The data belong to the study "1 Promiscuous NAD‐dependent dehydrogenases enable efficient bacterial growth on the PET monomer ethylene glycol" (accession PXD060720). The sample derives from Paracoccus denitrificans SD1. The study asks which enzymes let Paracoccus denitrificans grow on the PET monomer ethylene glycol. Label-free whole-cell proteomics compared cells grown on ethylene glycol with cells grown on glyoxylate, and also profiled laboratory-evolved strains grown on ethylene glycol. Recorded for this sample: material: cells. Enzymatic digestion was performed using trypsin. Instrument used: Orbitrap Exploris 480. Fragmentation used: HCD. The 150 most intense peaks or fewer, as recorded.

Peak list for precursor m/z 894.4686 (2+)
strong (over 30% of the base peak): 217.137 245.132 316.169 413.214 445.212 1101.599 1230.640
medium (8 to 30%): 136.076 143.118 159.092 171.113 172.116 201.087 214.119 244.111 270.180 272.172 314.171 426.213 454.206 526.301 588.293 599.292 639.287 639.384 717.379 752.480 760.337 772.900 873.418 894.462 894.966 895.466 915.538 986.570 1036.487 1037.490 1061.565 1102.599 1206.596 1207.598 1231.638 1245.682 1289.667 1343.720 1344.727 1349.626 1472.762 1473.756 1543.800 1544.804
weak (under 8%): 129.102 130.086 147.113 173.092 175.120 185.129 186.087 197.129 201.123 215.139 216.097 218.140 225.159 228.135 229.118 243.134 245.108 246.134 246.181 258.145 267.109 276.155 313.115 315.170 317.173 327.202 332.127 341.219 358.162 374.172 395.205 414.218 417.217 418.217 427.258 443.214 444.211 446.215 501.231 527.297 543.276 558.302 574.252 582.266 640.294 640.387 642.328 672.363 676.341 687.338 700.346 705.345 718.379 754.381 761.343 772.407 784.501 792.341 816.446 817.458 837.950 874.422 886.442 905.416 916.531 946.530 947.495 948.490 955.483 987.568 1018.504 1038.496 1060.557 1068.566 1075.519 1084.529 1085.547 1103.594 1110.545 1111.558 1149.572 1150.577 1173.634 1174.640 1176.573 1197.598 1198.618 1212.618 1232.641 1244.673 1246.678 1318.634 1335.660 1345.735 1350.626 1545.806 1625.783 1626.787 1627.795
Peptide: MIAELEDAYILLHEK - firm, 99%
Formula: C81H130N18O25S; Calculated monoisotopic mass: 1786.9175 Da; Precursor error: +2.9 ppm; Intensity explained: 57%; Protein: Chaperonin GroEL (groEL1, A1B877); Position in protein: 211-225; Residues whose order the peaks leave open: M1-I2, Y9-I10
Labelled peaks:
* 147.113 = y1
* 276.155 = y2
* 413.214 = y3
* 526.301 = y4
* 639.384 = y5
* 915.538 = y7
* 986.570 = y8
* 1101.599 = y9
* 1230.640 = y10
* 1343.720 = y11
* 672.363 = y11^2+
* 1472.762 = y12
* 1543.800 = y13
* 772.407 = y13^2+
* 245.132 = b2
* 316.169 = b3
* 445.212 = b4
* 558.302 = b5
* 687.338 = b6
* 129.102 = y1-18
* 130.086 = y1-17
* 258.145 = y2-18
* 395.205 = y3-18
* 1212.618 = y10-18
* 217.137 = a2
* 417.217 = a4
* 894.462 = precursor^2+
* 173.092 = int. AE-28
* 185.129 = int. IA
* 201.087 = int. AE
* 215.139 = int. EL-28
* 243.134 = int. EL
* 267.109 = int. HE
* 314.171 = int. IAE
* 358.162 = int. LED
* 427.258 = int. IAEL
* 443.214 = int. AELE
* 136.076 = immonium Y
* 218.140 = a2 M+1
* 246.134 = b2 M+1
* 317.173 = b3 M+1
* 414.218 = y3 M+1
* 418.217 = a4 M+1
* 446.215 = b4 M+1
* 640.387 = y5 M+1
* 894.966 = precursor^2+ M+1
* 895.466 = precursor^2+ M+2
* 987.568 = y8 M+1
* 1102.599 = y9 M+1
* 1103.594 = y9 M+2
* 1231.638 = y10 M+1
* 1232.641 = y10 M+2
* 1344.727 = y11 M+1
* 1345.735 = y11 M+2
* 1473.756 = y12 M+1
* 1544.804 = y13 M+1
* 1545.806 = y13 M+2